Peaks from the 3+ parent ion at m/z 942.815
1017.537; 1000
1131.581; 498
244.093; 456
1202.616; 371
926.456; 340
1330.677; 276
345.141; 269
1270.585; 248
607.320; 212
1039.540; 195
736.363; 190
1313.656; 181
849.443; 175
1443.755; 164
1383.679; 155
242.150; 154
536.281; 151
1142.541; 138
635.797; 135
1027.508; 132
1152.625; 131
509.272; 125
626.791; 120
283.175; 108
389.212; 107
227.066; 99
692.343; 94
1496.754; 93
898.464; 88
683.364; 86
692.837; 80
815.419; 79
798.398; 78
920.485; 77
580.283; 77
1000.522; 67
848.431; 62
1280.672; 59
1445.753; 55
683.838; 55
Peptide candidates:
- DQTPGKGTLEDQIIQANPALEAFGNAK 99%
Mods: none
Explained intensity: 82%
Backbone bonds with an ion: 17 of 26
Species: Mus musculus
Measured neutral mass: 2825.423 Da
Order not fixed by the main ion series: D1-Q2, P4-L9, G24-K27
Peak annotations:
389.212,y(4)
536.281,y(5)
607.320,y(6)
736.363,y(7)
849.443,y(8)
920.485,y(9)
1017.537,y(10)
509.272,y(10)²⁺
1131.581,y(11)
1202.616,y(12)
1330.677,y(13)
1443.755,y(14)
244.093,b(2)
345.141,b(3)
898.464,b(9)
1027.508,b(10)
1142.541,b(11)
1270.585,b(12)
635.797,b(12)²⁺
1383.679,b(13)
692.343,b(13)²⁺
1496.754,b(14)
848.431,b(16)²⁺
1313.656,y(13)-NH3
227.066,b(2)-NH3
626.791,b(12)-H2O²⁺
242.150,internal QI
283.175,internal PGK

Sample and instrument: Organism of origin: Mus musculus. Enzyme: trypsin. The instrument was Q Exactive HF, and the fragmentation method was HCD.